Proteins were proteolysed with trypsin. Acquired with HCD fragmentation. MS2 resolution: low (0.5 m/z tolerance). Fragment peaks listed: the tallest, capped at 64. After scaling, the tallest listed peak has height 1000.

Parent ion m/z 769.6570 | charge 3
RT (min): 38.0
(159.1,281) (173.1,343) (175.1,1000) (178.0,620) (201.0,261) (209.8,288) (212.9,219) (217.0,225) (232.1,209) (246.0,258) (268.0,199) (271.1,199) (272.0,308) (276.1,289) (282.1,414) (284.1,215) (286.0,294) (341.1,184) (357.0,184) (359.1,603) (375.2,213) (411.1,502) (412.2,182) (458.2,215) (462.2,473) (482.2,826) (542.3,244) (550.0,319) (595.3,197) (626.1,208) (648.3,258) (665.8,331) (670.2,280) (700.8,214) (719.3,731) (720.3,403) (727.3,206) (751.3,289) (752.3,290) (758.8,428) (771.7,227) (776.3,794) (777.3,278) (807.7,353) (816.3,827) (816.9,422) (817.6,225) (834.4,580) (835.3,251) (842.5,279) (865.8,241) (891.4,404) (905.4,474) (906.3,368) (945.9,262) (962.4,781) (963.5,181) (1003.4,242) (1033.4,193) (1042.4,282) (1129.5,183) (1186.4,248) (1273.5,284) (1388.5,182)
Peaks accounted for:
ion	m/z
y1 +R	175.1
y2 +T	276.1
y3 +W	462.2
y4 +E(cam)	648.3
y5 +A	719.3
y6 +G	776.3
y7 +D	891.4
y8 +A	962.4
y10 +SH	1186.4
y11 +S	1273.5
y12^2+ +G	665.8
y14^2+ +AD	758.8
y15^2+ +D	816.3
y16^2+ +V	865.8
y17^2+ +C(cam)	945.9
y18^2+ +D	1003.4
b2 +LS	201.0
b3-H2O	284.1
a2	173.1
a8	834.4
Imm-W	159.1
y5 isotope	720.3
y6 isotope	777.3
y8 isotope	963.5
Candidate: LSTDC(cam)VDADGSSHADGAE(cam)WTR (prob. 80%); else LSTDC(cam)VDADGSSH(cam)ADGAEWTR (prob. 5%)
Measured neutral mass: 2305.949 Da